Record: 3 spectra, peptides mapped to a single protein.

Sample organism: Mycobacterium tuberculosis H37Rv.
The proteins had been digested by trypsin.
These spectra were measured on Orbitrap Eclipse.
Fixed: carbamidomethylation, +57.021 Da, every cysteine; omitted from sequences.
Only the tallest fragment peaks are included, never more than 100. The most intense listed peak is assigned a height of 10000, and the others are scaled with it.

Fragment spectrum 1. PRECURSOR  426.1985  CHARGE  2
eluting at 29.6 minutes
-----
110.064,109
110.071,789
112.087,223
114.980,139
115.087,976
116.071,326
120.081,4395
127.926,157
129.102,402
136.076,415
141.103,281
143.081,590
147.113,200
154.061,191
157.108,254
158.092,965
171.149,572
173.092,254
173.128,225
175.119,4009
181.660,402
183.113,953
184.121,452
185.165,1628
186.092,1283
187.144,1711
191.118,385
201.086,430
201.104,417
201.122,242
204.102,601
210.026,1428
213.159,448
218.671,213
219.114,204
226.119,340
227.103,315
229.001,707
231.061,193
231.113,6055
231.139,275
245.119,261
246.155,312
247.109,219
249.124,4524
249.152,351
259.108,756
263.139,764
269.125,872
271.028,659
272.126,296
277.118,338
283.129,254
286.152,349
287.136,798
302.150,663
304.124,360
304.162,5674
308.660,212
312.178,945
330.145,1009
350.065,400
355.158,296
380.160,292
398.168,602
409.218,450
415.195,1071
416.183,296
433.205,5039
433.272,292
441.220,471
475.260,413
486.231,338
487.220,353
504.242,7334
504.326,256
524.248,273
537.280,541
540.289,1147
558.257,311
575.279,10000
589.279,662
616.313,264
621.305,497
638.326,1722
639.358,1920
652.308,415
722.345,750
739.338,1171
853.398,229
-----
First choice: EFAAEER
Reliability: secure, 99%
Also possible: -
Peak labels: 112.087 (R-NH3 immonium); 115.087 (int AA-CO); 120.081 (F immonium); 143.081 (int AA); 157.108 (y1-H2O); 158.092 (y1-NH3); 173.092 (int AE-CO); 175.119 (y1); 191.118 (int FA-CO); 201.086 (int AE); 219.114 (int FA); 249.124 (a2); 259.108 (b2-H2O); 272.126 (int AAE); 277.118 (b2); 286.152 (y2-H2O); 287.136 (y2-NH3); 304.162 (y2); 330.145 (b3-H2O); 415.195 (y3-H2O); 416.183 (y3-NH3); 433.205 (y3); 486.231 (y4-H2O); 487.220 (y4-NH3); 504.242 (y4); 558.257 (y5-NH3); 575.279 (y5); 722.345 (y6)

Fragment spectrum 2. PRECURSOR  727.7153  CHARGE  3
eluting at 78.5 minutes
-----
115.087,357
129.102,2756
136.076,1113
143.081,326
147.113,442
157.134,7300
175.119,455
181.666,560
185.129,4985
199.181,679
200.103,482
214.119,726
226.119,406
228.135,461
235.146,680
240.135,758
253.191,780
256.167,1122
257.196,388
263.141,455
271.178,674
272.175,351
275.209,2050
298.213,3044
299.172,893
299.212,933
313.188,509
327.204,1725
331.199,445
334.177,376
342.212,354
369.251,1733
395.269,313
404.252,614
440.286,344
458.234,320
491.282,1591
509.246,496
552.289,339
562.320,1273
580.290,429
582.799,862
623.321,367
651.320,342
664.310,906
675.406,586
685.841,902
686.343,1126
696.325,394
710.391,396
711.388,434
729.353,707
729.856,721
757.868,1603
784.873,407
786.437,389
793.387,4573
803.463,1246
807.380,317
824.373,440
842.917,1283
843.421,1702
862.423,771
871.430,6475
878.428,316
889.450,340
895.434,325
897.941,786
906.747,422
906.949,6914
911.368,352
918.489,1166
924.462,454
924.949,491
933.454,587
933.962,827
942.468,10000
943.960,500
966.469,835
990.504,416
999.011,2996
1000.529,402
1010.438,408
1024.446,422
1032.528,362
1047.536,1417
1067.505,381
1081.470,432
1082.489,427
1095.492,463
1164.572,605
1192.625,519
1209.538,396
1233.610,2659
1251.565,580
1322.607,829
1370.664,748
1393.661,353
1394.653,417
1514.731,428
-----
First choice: ALIAAGVAGSHWEDQLASEKK
Reliability: secure, 99%
Also possible: -
Peak labels: 115.087 (int AA-CO); 129.102 (y1-H2O); 143.081 (int AA); 147.113 (y1); 157.134 (a2); 185.129 (b2); 200.103 (int AAG); 228.135 (int AGV); 256.167 (int IAA); 257.196 (y2-H2O); 275.209 (y2); 298.213 (b3); 299.172 (int AAGV); 313.188 (int QLA); 369.251 (b4); 404.252 (y3); 440.286 (b5); 491.282 (y4); 562.320 (y5); 623.321 (b13-H2O^2+); 675.406 (y6); 685.841 (y11^2+); 686.343 (y11^2+ isotope); 729.353 (y12^2+); 729.856 (y12^2+ isotope); 757.868 (y13^2+); 784.873 (y14-NH3^2+); 786.437 (y7-NH3); 793.387 (y14^2+); 803.463 (y7); 842.917 (y15^2+); 843.421 (y15^2+ isotope); 862.423 (y16-H2O^2+); 871.430 (y16^2+); 889.450 (b18^2+); 897.941 (y17-H2O^2+); 906.949 (y17^2+); 918.489 (y8); 933.454 (y18-H2O^2+); 933.962 (y18-NH3^2+); 942.468 (y18^2+); 990.504 (y19-NH3^2+); 999.011 (y19^2+); 1047.536 (y9); 1233.610 (y10); 1370.664 (y11); 1514.731 (y13)

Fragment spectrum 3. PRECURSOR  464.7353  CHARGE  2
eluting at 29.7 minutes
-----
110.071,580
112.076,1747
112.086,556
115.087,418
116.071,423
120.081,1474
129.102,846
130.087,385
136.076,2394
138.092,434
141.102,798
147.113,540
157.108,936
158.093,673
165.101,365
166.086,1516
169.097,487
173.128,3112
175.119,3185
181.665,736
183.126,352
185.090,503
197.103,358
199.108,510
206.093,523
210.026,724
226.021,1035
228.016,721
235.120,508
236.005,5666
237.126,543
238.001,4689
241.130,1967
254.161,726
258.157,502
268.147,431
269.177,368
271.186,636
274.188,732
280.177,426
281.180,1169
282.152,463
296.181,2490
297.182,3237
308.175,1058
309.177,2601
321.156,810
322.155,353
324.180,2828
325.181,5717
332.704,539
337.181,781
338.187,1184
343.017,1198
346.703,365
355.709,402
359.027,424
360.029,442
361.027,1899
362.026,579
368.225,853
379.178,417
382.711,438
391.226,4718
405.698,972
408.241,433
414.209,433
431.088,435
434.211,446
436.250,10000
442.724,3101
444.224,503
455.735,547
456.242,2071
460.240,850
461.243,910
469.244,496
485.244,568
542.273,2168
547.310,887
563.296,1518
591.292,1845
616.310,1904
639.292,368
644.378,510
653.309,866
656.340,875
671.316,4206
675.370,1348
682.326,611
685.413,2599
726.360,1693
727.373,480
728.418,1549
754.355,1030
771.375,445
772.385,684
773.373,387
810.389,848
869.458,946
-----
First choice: TREGFYR
Reliability: secure, 99%
Also possible: -
Peak labels: 112.086 (R-NH3 immonium); 120.081 (F immonium); 136.076 (Y immonium); 157.108 (y1-H2O); 158.093 (y1-NH3); 175.119 (y1); 241.130 (b2-NH3); 258.157 (b2); 321.156 (y2-NH3); 338.187 (y2); 405.698 (y6-NH3^2+); 414.209 (y6^2+); 444.224 (b4); 455.735 (prec-H2O^2+); 485.244 (y3); 542.273 (y4); 563.296 (a5); 591.292 (b5); 653.309 (y5-H2O); 671.316 (y5); 726.360 (a6); 754.355 (b6); 810.389 (y6-NH3)

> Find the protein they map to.
Isocitrate lyase (icl, P9WKK7).

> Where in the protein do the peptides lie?
ALIAAGVAGSHWEDQLASEKK (170-190), TREGFYR (254-260), EFAAEER (380-386).

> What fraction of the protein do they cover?
covered=35; length=428 residues; coverage=8%